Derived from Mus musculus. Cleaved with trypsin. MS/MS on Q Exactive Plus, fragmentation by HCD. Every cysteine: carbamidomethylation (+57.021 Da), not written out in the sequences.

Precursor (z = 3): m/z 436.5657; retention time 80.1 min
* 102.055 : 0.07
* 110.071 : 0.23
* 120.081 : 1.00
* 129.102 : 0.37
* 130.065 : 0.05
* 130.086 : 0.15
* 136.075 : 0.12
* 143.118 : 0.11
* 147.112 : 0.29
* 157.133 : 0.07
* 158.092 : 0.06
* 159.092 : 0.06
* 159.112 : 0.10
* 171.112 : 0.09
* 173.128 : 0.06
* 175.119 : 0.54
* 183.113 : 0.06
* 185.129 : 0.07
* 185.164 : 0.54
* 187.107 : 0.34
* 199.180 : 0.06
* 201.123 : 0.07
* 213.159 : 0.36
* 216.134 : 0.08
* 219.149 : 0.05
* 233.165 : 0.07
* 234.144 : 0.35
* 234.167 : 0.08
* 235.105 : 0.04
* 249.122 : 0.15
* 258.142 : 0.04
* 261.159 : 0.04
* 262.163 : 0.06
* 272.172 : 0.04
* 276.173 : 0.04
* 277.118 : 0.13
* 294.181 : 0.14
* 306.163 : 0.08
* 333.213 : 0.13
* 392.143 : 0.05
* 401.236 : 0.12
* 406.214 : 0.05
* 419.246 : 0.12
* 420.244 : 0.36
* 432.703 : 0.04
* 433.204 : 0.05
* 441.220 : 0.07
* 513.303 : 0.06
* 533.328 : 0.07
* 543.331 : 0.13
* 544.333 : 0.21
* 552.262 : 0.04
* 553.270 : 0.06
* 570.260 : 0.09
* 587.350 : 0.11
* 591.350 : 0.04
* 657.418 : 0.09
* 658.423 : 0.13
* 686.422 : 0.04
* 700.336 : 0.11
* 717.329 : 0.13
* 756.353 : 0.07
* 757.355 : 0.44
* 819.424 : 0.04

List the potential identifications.
1) IVFEDGNISVSK [99%]

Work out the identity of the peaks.
y1 at 147.112, y2 at 234.144, y3 at 333.213, y4 at 420.244, y5 at 533.328, y8 at 819.424, b2 at 213.159, y1-H2O at 129.102, y1-NH3 at 130.086, y2-H2O at 216.134, b7-H2O at 757.355, a2 at 185.164, int(SV-CO) at 159.112, int(IS-CO) at 173.128, int(IS-H2O) at 183.113, int(SV) at 187.107, int(IS) at 201.123, int(FE-CO) at 249.122, int(FE) at 277.118, int(FED) at 392.143, E immonium at 102.055, F immonium at 120.081

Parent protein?
Dihydropyrimidinase-related protein 1 (Crmp1, P97427), residues 452 to 463.

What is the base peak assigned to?
The peak at m/z 120.081 is F immonium: the immonium ion of phenylalanine.

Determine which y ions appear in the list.
y1, y2, y3, y4, y5 and y8.

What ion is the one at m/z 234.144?
Peak at m/z 234.144, assigned y2: the last 2 residues (SK), charge 1+.